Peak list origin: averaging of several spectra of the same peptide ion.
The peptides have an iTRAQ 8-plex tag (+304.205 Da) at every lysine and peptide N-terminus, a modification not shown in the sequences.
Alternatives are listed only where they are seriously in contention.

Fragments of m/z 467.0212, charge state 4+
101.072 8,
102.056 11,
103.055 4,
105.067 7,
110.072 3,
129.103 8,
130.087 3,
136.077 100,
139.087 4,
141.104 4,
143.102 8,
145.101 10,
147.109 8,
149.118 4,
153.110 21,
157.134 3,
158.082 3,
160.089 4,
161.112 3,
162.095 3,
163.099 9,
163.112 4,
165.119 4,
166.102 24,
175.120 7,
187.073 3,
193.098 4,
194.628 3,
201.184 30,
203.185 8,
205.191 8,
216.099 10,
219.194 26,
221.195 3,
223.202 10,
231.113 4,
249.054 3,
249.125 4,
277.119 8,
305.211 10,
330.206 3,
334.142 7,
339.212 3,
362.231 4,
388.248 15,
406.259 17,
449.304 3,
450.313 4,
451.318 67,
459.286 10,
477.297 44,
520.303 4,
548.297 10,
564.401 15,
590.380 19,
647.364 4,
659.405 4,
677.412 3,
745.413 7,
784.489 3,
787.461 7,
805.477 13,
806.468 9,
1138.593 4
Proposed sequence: TAISQFEGYIK (0.99)
Formula: C72[13C]14H137N19[15N]2O24; Theoretical neutral mass: 1864.0556 Da; Bond coverage: 9 of 10; Stretches of unproven order: F6-E7
Fragment matches: [(451.318, "y1"), (564.401, "y2"), (784.489, "y4"), (406.259, "b1"), (477.297, "b2"), (590.380, "b3"), (677.412, "b4"), (805.477, "b5"), (1138.593, "b8"), (459.286, "b2-H2O"), (659.405, "b4-H2O"), (787.461, "b5-H2O"), (449.304, "a2"), (187.073, "int. EG"), (216.099, "int. SQ"), (249.125, "int. FE-CO"), (277.119, "int. FE"), (334.142, "int. FEG"), (101.072, "Q immonium"), (102.056, "E immonium"), (136.077, "Y immonium"), (305.211, "intact tag"), (806.468, "b5+i")]

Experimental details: The sample comes from Escherichia coli. Precursors were fragmented using HCD.